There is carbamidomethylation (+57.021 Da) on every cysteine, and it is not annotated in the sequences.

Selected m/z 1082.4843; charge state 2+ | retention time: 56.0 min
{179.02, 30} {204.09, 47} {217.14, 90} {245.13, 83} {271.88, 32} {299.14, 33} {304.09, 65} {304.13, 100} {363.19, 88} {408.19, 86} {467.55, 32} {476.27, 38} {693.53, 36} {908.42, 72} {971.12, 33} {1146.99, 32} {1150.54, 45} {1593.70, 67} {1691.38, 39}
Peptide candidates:
  MLYYGEEQELSSEEISEK [high, 90%]
Theoretical neutral mass: 2162.9565 Da
Precursor mass error: -1.2 ppm
Share of listed intensity explained: 54%
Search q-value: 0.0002
Source protein: Laminin subunit alpha-4 (LAMA4, A0A3Q1N9E9)
Species: Bos taurus
Order not fixed by the main ion series: M1-L2, G5-Q8, E9-L10, S11-E14, S16-K18
Identified fragments: a(2) = 217.14 | b(2) = 245.13 | y(3) = 363.19 | b(3) = 408.19 | y(4) = 476.27 | y(8) = 908.42 | y(10) = 1150.54 | y(14) = 1593.70

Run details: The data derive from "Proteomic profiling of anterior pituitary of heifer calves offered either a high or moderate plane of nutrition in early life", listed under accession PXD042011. Organism: Bos taurus. Sample conditions: material: anterior pituitary; time: 21 weeks of age. Peptides were produced with trypsin as the protease. Note that the data were acquired on Q Exactive HF with HCD fragmentation.